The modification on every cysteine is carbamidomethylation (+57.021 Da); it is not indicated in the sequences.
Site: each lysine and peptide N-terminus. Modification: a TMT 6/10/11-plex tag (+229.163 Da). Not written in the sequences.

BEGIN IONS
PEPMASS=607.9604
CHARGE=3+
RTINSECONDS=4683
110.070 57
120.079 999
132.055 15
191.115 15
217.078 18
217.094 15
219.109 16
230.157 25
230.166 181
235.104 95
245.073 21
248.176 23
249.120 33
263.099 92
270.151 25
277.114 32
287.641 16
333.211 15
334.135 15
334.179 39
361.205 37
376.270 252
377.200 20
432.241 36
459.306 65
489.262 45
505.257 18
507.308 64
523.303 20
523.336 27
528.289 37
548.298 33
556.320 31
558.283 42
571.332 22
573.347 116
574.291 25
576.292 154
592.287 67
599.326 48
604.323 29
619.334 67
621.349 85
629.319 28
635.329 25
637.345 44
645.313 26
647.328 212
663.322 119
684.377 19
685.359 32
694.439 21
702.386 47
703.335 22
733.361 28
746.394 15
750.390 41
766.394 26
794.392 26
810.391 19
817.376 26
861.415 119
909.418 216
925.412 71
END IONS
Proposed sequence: MAGSAFDFENM[Oxidation]K 0.75; M[Oxidation]AGSAFDFENMK 0.25
Positional isomers that this scan does not fully resolve.
Marked peaks for the leading candidate:
m/z 376.270: y1
m/z 523.303: y2
m/z 637.345: y3
m/z 361.205: b1
m/z 432.241: b2
m/z 489.262: b3
m/z 576.292: b4
m/z 647.328: b5
m/z 794.392: b6
m/z 909.418: b7
m/z 459.306: y2-CH4SO
m/z 573.347: y3-CH4SO
m/z 619.334: y3-H2O
m/z 702.386: y4-CH4SO
m/z 558.283: b4-H2O
m/z 629.319: b5-H2O
m/z 333.211: a1
m/z 548.298: a4
m/z 191.115: int AF-CO
m/z 219.109: int AF
m/z 235.104: int FD-CO
m/z 249.120: int FE-CO
m/z 263.099: int FD
m/z 277.114: int FE
m/z 334.135: int AFD
m/z 120.079: F immonium
m/z 230.166: tag ion

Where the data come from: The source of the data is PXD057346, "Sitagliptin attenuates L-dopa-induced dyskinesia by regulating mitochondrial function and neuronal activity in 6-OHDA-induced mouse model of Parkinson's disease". The sample under study is from Mus musculus. Recorded for this sample: run type: fraction series; material: striatum; mixed conditions: vehicle + L-dopa and sitagliptin + L-dopa; fraction: fraction 05. The digestion used trypsin. Note that the data were acquired on Orbitrap Exploris 240 with HCD fragmentation.